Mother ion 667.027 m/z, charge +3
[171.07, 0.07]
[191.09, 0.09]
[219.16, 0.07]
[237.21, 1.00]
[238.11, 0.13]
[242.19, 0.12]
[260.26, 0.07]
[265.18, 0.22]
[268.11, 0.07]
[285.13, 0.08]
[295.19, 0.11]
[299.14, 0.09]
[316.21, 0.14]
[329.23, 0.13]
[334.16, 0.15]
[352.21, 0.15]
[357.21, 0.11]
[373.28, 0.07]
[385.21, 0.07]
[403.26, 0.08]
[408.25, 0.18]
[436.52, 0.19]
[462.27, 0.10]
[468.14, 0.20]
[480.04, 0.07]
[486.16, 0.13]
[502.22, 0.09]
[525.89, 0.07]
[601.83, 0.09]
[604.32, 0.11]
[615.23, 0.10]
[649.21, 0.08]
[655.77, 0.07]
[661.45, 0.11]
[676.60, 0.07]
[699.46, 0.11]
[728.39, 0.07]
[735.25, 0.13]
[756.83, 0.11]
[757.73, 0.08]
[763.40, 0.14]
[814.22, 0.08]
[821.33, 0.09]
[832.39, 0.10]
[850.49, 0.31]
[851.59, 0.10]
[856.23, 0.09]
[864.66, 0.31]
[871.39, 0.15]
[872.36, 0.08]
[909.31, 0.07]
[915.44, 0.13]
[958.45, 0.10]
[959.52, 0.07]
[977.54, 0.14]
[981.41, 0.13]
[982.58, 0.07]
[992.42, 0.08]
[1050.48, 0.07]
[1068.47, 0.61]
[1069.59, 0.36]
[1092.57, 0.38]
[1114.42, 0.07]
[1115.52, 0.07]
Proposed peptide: WADTQDAQRLVNVTLIR 90%
Molecular formula: C87H143N27O27
Calculated monoisotopic mass: 1998.0647 Da
Matched intensity: 7%
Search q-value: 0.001
Protein's organism: Homo sapiens
Observed mass: 1998.059 Da
Ion assignments: 373.28 = b3+ | 502.22 = y4+ | 699.46 = y12++ | 763.40 = y13++ | 814.22 = y14++ | 871.39 = y15++

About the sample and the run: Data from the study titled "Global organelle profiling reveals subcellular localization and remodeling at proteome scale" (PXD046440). Species in the dataset: Homo sapiens and Human coronavirus OC43. Sample details: strain: HEK293; material: cells. Cleavage enzyme: trypsin. Measured on Orbitrap Fusion Lumos (HCD). Fragment m/z values are accurate only to about 0.5.